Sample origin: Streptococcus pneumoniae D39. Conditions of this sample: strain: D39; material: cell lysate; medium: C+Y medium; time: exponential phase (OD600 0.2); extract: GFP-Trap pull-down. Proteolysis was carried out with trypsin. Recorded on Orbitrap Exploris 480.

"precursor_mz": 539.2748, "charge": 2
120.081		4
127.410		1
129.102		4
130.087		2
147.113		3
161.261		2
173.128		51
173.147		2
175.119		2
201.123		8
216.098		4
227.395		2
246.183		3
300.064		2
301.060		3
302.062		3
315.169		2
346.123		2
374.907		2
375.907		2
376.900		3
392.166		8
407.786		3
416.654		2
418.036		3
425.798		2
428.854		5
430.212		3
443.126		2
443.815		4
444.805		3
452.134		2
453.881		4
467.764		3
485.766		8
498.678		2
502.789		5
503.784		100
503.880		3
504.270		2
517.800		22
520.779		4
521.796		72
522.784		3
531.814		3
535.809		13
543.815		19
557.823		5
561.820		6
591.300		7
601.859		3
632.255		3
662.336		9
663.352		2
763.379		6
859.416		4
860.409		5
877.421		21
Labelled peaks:
129.102	y1-H2O
130.087	y1-NH3
147.113	y1
173.128	a2
201.123	b2
246.183	y2
315.169	b3
346.123	internal SEE
430.212	y8-H2O 2+
504.270	y4
591.300	y5
662.336	y6
763.379	y7
859.416	y8-H2O
860.409	y8-NH3
877.421	y8
Top hit: SINTASEEVK
Estimated confidence: 0.99
Elemental formula: C44H76N12O19
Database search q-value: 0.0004
Protein match: Gamma-glutamyl phosphate reductase (proA, Q04KZ2)
Protein positions: 17-26
Taxon: Streptococcus pneumoniae
Neutral mass: 1076.535 Da